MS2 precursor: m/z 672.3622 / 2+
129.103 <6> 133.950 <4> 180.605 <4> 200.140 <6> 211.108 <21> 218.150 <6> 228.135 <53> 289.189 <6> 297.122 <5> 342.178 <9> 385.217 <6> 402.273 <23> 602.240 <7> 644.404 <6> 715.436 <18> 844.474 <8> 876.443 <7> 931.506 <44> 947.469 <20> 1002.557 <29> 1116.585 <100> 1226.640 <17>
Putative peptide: VQNASEAEILAAK, 0.99
Modified residues: none
Calculated monoisotopic mass: 1342.7092 Da
Explained intensity: 87%
Bonds covered: 9 of 12
Neutral mass: 1342.710 Da
Residues whose order the peaks leave open: V1-Q2, E8-I9, A12-K13
Marked peaks:
| m/z | ion |
|---|---|
| 218.150 | y2 |
| 289.189 | y3 |
| 402.273 | y4 |
| 644.404 | y6 |
| 715.436 | y7 |
| 844.474 | y8 |
| 931.506 | y9 |
| 1002.557 | y10 |
| 1116.585 | y11 |
| 228.135 | b2 |
| 342.178 | b3 |
| 129.103 | y1-H2O |
| 1226.640 | y12-H2O |
| 211.108 | b2-NH3 |
| 200.140 | a2 |

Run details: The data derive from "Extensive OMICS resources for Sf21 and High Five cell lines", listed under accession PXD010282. The study covers Spodoptera frugiperda and Trichoplusia ni. Sample details: strain: High Five; material: cells; extract: tryptic peptides, high pH reversed-phase prefractionated; method: MaxQuant Andromeda peak list, HCD FTMS. Proteolysis: trypsin. Charge deconvolution was applied to those fragments whose charge was readable.